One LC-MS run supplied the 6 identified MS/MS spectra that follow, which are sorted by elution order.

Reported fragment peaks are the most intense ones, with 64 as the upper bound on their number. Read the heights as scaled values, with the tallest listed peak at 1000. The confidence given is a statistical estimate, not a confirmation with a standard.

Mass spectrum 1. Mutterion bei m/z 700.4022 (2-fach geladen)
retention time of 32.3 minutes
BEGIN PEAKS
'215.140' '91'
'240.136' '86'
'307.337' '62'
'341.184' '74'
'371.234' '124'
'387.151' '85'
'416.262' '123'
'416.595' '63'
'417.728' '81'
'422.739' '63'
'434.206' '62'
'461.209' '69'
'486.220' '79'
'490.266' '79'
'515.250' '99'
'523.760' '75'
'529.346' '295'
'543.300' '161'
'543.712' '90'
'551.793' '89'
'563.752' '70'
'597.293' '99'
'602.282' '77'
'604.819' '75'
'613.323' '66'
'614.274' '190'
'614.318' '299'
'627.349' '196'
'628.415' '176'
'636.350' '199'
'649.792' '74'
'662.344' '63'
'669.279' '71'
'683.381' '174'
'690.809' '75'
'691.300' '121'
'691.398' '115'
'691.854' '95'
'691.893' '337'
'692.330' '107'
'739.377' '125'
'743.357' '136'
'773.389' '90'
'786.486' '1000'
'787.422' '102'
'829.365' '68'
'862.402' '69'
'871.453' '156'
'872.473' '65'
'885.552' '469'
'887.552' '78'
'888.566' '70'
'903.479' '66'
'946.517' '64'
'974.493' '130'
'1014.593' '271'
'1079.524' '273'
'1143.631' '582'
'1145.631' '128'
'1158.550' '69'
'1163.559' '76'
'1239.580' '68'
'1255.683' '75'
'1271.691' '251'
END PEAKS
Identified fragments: y3 +IQR (416.262) | y4 +I (529.346) | y5 +V (628.415) | y7 +SA (786.486) | y8 +V (885.552) | y9 +E (1014.593) | y10 +E (1143.631) | y11 +Q (1271.691) | y11^2 (636.350) | b4 (515.250) | b5 +V (614.318) | b8 +SAV (871.453) | y11-H2O^2 (627.349) | b2-NH3 (240.136) | b5-NH3 (597.293) | precursor-H2O^2 (691.398) | precursor-NH3^2 (691.893) | int(QEE) (387.151) | int(QEEV) (486.220)
Putative peptide: KQEEVSAVIIQR, near certain, 99%
Monoisotopic mass: 1398.7831 Da; Residues the ladder does not order: S6-A7, I10-R12

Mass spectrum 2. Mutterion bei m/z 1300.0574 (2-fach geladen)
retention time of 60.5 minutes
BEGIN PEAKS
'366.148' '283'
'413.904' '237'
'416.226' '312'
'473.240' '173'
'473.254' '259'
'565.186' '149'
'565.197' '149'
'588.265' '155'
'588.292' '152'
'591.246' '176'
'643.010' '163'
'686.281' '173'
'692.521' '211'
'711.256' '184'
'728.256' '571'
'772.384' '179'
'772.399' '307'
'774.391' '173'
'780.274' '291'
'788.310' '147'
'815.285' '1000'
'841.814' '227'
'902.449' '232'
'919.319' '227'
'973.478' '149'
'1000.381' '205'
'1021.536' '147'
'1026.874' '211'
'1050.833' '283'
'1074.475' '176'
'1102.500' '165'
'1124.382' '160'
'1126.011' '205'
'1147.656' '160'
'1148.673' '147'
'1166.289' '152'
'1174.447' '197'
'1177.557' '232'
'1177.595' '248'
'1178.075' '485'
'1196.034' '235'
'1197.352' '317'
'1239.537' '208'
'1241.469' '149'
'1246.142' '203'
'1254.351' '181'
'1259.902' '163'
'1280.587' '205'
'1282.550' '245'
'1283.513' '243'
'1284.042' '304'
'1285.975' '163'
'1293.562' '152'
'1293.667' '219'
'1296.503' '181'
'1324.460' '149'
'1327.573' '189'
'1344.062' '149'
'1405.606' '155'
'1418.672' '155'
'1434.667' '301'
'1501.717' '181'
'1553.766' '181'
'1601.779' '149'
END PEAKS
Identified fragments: y4 (416.226) | y5 +G (473.240) | y6 +D (588.265) | y8 +AL (772.399) | y22^2 (1126.011) | b5 (565.197) | b6 +Y (728.256) | b7 +S (815.285)
Putative peptide: SSC(+71.04)SEYSPSPSLDSEAEALDGGPSR, very likely, 90%
Monoisotopic mass: 2598.1028 Da; Residues the ladder does not order: S1-C3, S4-E5, P8-E17, A18-L19, G22-R25

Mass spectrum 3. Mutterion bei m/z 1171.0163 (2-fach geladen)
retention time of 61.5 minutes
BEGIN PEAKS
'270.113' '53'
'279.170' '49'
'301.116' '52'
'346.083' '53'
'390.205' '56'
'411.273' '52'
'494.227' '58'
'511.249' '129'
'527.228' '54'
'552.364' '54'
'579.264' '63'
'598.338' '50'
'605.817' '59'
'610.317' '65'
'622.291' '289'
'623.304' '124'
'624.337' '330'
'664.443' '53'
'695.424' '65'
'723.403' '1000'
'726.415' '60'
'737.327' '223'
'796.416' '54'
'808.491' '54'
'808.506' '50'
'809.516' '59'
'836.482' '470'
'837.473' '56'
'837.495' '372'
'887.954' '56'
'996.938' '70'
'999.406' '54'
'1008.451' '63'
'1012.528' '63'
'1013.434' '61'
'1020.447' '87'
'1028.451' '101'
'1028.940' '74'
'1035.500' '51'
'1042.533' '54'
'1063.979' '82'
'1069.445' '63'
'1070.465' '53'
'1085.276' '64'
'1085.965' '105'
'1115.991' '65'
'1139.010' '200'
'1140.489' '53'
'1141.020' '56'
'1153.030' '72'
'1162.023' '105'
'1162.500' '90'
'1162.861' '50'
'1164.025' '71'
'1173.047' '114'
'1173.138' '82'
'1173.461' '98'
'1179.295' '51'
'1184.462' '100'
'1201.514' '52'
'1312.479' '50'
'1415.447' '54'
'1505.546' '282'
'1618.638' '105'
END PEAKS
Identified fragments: y3 +TNR (390.205) | y5 +TM (622.291) | y6 +D (737.327) | y9 +C(+71.04)SA (1069.445) | y10 +D (1184.462) | y12 +C(+71.04)M(+15.99) (1505.546) | y13 +I (1618.638) | y17^2 (1028.451) | y18^2 +D (1085.965) | b5 (511.249) | b6 +L (624.337) | b7 +V (723.403) | b8 +I (836.482) | b5-NH3 (494.227) | a8 (808.491) | precursor-H2O^2 (1162.023) | precursor-NH3^2 (1162.500)
Putative peptide: IGDPQLVIC(+71.04)M(+15.99)DC(+71.04)SADTMTNR, near certain, 99%
Monoisotopic mass: 2340.0218 Da; Residues the ladder does not order: I1-G2, P4-Q5, C9-M10, C12-A14, T16-M17, T18-R20

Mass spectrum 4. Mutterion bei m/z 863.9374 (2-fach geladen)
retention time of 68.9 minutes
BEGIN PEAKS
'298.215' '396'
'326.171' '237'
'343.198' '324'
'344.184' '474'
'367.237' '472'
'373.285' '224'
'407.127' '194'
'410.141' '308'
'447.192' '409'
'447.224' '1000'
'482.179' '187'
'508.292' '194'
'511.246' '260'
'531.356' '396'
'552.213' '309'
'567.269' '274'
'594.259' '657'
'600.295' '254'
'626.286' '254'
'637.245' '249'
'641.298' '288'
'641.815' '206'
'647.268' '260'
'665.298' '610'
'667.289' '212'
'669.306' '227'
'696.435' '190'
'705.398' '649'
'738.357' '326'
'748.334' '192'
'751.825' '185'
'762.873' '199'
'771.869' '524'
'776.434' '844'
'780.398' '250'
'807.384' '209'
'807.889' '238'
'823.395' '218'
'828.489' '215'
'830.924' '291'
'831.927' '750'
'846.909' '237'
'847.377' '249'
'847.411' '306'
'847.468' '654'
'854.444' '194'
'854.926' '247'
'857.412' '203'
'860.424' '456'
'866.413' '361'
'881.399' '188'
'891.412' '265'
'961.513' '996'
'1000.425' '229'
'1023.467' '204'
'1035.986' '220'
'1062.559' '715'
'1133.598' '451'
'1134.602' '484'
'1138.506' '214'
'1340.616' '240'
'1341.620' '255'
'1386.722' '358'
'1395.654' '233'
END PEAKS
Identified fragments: y3 +LLK (373.285) | y5 +AS (531.356) | y6 +C(+71.04) (705.398) | y7 +A (776.434) | y8 +A (847.468) | y9 +N (961.513) | y10 +T (1062.559) | y11 +A (1133.598) | y13 +DM(+15.99) (1395.654) | y14^2 +F (771.869) | y15^2 +A (807.384) | b4 (447.224) | b5 +M(+15.99) (594.259) | b6 +A (665.298) | y14-H2O^2 (762.873) | b7-H2O (748.334) | precursor-CH4SO^2 (831.927) | precursor-H2O^2 (854.926) | int(FDM(+15.99)) (410.141) | y15^2 isotope (807.889) | y11 isotope (1134.602)
Putative peptide: LAFDM(+15.99)ATNAAC(+71.04)ASLLK, near certain, 99%
Monoisotopic mass: 1725.8430 Da; Residues the ladder does not order: A12-S13, L14-K16

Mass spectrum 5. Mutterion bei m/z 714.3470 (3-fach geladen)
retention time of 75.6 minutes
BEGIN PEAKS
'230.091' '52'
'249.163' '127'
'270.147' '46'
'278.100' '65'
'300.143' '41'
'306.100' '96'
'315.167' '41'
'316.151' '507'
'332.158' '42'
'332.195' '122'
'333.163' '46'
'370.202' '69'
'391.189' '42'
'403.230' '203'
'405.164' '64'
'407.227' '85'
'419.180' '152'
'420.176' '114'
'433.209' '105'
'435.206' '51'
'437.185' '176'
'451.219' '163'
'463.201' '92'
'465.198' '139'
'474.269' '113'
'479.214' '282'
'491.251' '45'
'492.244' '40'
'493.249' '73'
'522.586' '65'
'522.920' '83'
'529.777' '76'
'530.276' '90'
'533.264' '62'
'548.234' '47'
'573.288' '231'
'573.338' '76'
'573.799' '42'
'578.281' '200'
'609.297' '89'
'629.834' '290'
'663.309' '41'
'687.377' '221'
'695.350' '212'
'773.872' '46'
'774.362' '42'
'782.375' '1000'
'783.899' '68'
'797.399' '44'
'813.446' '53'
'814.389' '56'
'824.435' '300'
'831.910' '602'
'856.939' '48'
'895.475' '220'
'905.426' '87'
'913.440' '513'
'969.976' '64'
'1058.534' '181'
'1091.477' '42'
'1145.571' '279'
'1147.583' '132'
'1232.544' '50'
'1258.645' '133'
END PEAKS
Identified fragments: y3 +QGK (332.195) | y4 +A (403.230) | y5 +A (474.269) | y6 +V (573.338) | y7 +N (687.377) | y8 +H (824.435) | y9 +A (895.475) | y10 +Y (1058.534) | y10^2 (529.777) | y11 +S (1145.571) | y11^2 (573.288) | y12 +I (1258.645) | y12^2 (629.834) | y13^2 +M (695.350) | y14^2 +C(+71.04) (782.375) | y15^2 +V (831.910) | y16^2 +Y (913.440) | y16^3 (609.297) | y17^2 +I (969.976) | b3 +SDI (316.151) | b4 +Y (479.214) | b5 +V (578.281) | b16^2 (905.426) | y3-NH3 (315.167) | y14-NH3^2 (773.872) | a4 (451.219) | int(VC(+71.04)M) (405.164) | int(C(+71.04)MI) (419.180) | int(YVC(+71.04)) (437.185) | int(DIYV) (491.251) | y10^2 isotope (530.276)
Putative peptide: SDIYVC(+71.04)MISYAHNVAAQGK, near certain, 99%
Monoisotopic mass: 2140.0081 Da; Residues the ladder does not order: S1-D2, Q17-K19

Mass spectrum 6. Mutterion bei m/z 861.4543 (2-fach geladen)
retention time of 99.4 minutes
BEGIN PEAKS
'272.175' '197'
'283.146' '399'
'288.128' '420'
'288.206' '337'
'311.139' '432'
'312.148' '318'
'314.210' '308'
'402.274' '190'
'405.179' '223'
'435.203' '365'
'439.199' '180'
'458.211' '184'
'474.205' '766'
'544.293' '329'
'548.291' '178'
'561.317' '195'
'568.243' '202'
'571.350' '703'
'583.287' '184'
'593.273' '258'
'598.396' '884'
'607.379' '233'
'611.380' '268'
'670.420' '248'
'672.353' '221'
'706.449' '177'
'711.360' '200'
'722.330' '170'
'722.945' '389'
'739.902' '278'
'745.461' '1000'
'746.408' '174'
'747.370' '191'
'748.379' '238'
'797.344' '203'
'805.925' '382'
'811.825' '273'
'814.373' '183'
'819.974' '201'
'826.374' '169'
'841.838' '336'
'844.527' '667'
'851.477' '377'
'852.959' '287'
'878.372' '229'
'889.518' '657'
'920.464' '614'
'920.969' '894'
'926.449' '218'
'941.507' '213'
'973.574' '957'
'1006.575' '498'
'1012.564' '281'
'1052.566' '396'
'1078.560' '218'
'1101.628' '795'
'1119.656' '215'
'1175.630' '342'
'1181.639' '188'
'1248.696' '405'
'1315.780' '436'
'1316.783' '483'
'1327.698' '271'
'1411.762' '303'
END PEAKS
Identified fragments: y4 (402.274) | y6 +PV (598.396) | y7 +F (745.461) | y8 +V (844.527) | y9 +E (973.574) | y10 +Q (1101.628) | y11 +F (1248.696) | y12 +Y (1411.762) | b2 +YF (311.139) | b3 +Y (474.205) | b6 +FQE (878.372) | a2 (283.146) | int(FQE) (405.179) | int(YFQ) (439.199) | int(FYF) (458.211) | int(YFQE) (568.243)
Putative peptide: YFYFQEVFPVLAAK, near certain, 99%
Monoisotopic mass: 1720.8865 Da; Residues the ladder does not order: Y1-F2, P9-V10, L11-K14

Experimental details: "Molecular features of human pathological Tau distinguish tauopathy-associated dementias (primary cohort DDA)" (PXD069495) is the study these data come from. Sample source (organism): Homo sapiens. Conditions of this sample: material: cerebral cortex; clinical group: chronic traumatic encephalopathy; extract: sarkosyl-insoluble fraction. Proteins were subjected to digestion with trypsin. Analysis was carried out on timsTOF Pro.